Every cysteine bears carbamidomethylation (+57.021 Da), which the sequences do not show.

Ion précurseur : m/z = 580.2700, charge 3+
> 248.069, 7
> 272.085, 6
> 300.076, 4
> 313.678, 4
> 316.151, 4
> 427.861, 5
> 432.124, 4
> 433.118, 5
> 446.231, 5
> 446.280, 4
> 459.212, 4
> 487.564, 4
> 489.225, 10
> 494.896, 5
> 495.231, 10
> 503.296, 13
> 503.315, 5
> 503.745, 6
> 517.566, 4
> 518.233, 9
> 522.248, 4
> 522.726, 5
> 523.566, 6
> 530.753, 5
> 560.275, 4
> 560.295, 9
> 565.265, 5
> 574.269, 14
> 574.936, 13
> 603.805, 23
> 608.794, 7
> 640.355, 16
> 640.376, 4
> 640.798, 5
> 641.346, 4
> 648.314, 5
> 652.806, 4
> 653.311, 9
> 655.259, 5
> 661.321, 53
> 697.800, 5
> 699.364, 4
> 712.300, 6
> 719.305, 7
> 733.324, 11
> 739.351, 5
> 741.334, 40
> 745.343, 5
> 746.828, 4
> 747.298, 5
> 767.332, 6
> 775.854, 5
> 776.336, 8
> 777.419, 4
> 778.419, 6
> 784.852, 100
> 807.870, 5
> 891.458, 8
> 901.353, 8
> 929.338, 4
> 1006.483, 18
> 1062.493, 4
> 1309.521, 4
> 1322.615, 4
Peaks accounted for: y3 = 446.280 | y4 = 503.296 | y5 = 640.355 | y6 = 777.419 | y7 = 891.458 | y7^2 = 446.231 | y8 = 1006.483 | y8^2 = 503.745 | y9^2 = 560.295 | y10^2 = 603.805 | y11^2 = 661.321 | y12^2 = 741.334 | y13^2 = 784.852 | y13^3 = 523.566 | b7 = 733.324 | y8-NH3^2 = 495.231 | y11-NH3^2 = 652.806 | y13-H2O^2 = 775.854 | y13-NH3^2 = 776.336 | precursor-H2O^3 = 574.269 | internal SC = 248.069 | internal DSL = 316.151
Proposed sequence: GLSCDSLDNHHGWIK
Assignment confidence: 70%
Other contenders: GLSCDSIDNHHGWIK (confidence 30%)
These differ only by I and L, which have the same mass.

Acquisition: Sample source (organism): Adineta vaga. Proteins were proteolysed with trypsin. Acquisition instrument: timsTOF Pro.